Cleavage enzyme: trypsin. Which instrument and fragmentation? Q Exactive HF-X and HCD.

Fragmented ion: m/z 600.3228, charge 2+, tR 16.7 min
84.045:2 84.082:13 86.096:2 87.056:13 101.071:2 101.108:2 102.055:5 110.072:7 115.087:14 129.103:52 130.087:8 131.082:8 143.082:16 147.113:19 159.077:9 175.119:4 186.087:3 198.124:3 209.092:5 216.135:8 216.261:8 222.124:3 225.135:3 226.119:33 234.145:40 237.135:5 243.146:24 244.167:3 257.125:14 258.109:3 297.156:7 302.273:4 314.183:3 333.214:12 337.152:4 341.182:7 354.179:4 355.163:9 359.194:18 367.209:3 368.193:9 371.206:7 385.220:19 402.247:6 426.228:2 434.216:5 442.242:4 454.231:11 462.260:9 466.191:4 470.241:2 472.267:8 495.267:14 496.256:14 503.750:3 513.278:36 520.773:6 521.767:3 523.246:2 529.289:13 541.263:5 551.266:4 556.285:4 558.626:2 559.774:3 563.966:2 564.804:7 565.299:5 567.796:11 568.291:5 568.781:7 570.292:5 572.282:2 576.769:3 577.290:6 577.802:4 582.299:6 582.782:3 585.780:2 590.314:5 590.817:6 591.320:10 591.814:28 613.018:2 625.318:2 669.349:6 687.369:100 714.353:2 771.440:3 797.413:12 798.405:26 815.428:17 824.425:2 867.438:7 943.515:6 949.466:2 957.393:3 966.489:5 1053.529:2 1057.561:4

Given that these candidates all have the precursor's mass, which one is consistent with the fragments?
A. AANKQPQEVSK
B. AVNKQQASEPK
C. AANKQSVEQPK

A, AANKQPQEVSK.

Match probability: 0.99
Ion assignments: Imm-E-H2O 84.045, Imm-K-NH3 84.082, Imm-N 87.056, Imm-Q 101.071, Imm-K 101.108, Imm-E 102.055, a2 115.087, y1-H2O 129.103, y1-NH3 130.087, b2 143.082, y1 147.113, int. AN 186.087, int. QP-CO 198.124, y2-H2O 216.135, int. QP 226.119, y2 234.145, int. NK 243.146, b3 257.125, int. QE 258.109, b6-NH3 2+ 297.156, int. ANK 314.183, y3 333.214, int. PQE-H2O 337.152, int. QPQ 354.179, int. PQE 355.163, b4-H2O 367.209, b4-NH3 368.193, int. NKQ 371.206, b4 385.220, b8 2+ 434.216, int. ANKQ 442.242, int. PQEV 454.231, y4 462.260, y8 2+ 472.267, b5-H2O 495.267, b5-NH3 496.256, b5 513.278, y9-NH3 2+ 520.773, y9 2+ 529.289, int. PQEVS 541.263, y10-NH3 2+ 556.285, y10 2+ 564.804, y5 590.314, parent-H2O 2+ 591.320, parent-NH3 2+ 591.814, y6-H2O 669.349, y6 687.369, y7-H2O 797.413, y7-NH3 798.405, y7 815.428, b8 867.438, y8 943.515, b9-NH3 949.466, b9 966.489, b10 1053.529, y9 1057.561